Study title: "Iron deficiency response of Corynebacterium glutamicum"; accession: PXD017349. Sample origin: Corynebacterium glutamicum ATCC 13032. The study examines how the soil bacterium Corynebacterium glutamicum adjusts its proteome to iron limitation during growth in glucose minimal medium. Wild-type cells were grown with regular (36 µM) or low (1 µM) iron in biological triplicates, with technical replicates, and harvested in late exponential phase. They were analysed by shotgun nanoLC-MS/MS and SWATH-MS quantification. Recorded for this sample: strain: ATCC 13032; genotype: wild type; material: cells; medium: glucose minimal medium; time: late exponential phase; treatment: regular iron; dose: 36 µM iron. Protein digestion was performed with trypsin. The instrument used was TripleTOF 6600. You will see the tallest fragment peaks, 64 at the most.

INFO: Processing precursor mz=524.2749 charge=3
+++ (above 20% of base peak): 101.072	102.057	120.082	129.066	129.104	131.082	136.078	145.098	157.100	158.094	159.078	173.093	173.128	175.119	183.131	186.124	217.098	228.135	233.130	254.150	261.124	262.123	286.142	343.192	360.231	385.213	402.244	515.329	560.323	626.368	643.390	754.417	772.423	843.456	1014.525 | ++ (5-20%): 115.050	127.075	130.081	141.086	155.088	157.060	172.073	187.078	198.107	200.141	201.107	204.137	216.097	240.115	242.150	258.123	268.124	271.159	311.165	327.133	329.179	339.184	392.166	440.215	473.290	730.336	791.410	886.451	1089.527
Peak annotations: {"a2": 145.098, "y1-NH3": 158.094, "b2": 173.093, "y1": 175.119, "b3-H2O": 254.150, "b4-H2O": 311.165, "b4": 329.179, "y3-NH3": 385.213, "y3": 402.244, "b5-H2O": 440.215, "y4": 515.329, "y5-NH3": 626.368, "y5": 643.390, "y6-H2O": 754.417, "y6": 772.423, "y7": 843.456, "y9": 1014.525}
First choice: ATVGEVGNAEQINIR
Est. probability: 99%
Modifications: none
Formula: C65H111N21O24
Error: -5.2 ppm
Bond coverage: 9 of 14
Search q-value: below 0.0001
Source protein: Large ribosomal subunit protein uL2 (rplB, Q8NT05)
Species: Corynebacterium glutamicum
Measured neutral mass: 1569.803 Da